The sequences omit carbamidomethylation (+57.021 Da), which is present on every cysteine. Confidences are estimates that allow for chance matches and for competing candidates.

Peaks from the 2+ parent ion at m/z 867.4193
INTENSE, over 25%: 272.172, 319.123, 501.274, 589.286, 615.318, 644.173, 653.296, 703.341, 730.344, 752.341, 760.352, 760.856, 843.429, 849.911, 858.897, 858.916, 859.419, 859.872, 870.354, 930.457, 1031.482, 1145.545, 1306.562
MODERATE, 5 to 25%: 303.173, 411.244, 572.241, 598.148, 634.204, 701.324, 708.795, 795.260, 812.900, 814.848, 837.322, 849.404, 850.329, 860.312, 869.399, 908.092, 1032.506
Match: LTTLCNTSLDNPTQR - very high, 99%
Mods: only the fixed ones; Theoretical neutral mass: 1732.8414 Da; Intensity explained: 48%; Backbone bonds with an ion: 10 of 14; Order not fixed by the main ion series: L1-T2, T3-L4, P12-T13, Q14-R15
Ions assigned: 303.173 y2, 501.274 y4, 615.318 y5, 653.296 y11++, 701.324 y12-NH3++, 703.341 b6, 730.344 y6, 760.352 y13++, 760.856 y13++ isotope, 843.429 y7, 858.916 precursor-NH3++, 859.419 precursor-NH3++ isotope, 930.457 y8, 1145.545 y10

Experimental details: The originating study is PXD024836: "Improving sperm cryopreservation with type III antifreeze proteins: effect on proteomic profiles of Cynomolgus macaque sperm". Sample conditions: organism: Macaca fascicularis; material: sperm. Digestion of the proteins employed trypsin. The instrument in this experiment was timsTOF Pro.